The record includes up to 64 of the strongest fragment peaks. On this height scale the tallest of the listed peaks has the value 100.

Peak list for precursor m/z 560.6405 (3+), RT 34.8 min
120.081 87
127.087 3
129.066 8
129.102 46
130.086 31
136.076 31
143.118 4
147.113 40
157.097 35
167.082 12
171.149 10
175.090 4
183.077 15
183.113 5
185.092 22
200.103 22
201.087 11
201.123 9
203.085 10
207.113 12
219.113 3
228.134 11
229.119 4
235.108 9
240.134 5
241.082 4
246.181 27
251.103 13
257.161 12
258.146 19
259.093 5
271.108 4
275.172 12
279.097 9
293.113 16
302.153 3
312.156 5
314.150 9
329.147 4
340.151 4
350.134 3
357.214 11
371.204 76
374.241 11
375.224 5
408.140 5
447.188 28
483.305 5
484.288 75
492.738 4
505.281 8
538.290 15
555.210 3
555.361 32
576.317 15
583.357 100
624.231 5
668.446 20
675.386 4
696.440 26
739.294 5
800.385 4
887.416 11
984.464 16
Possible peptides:
- RVDIVIPSFDYEVK	99%
Formula: C78H122N18O23 | Precursor error: +4.0 ppm | Explained intensity: 78% | Bond coverage: 10 of 13 | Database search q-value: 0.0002 | Measured neutral mass: 1678.900 Da | Residues the ladder does not order: R1-D3, F9-D10
Peak assignments: y1+ at 147.113, y2+ at 246.181, y3+ at 375.224, y4+ at 538.290, y6+ at 800.385, y7+ at 887.416, y8+ at 984.464, y8++ at 492.738, b3+ at 371.204, b4+ at 484.288, b5+ at 583.357, b6+ at 696.440, y1-H2O+ at 129.102, y1-NH3+ at 130.086, y3-H2O+ at 357.214, b2-NH3++ at 120.081, a5+ at 555.361, a6+ at 668.446, internal PS-CO at 157.097, internal PS-H2O at 167.082, internal PS at 185.092, internal DI-CO at 201.123, internal SF-CO at 207.113, internal DI at 229.119, internal SF at 235.108, internal DY-CO at 251.103, internal DY at 279.097, internal YE at 293.113, internal SFD at 350.134, internal DYE at 408.140, internal PSFD at 447.188, internal FDYE at 555.210, internal PSFDYE at 739.294, imm(Y) at 136.076
Likely interfering peptide: AQELSFAEEVAMVQK (3+, m/z 560.62): b2+ at 200.103, y2+ at 275.172, b3+ at 329.147, y3+ at 374.241, y4+ at 505.281, y5+ at 576.317, y6+ at 675.386

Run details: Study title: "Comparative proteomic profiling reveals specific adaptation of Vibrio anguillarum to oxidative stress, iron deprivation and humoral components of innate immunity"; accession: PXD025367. The sample originates from Vibrio anguillarum. Digestion was done with trypsin. The peptide ions were fragmented by HCD; the mass spectrometer was Q Exactive.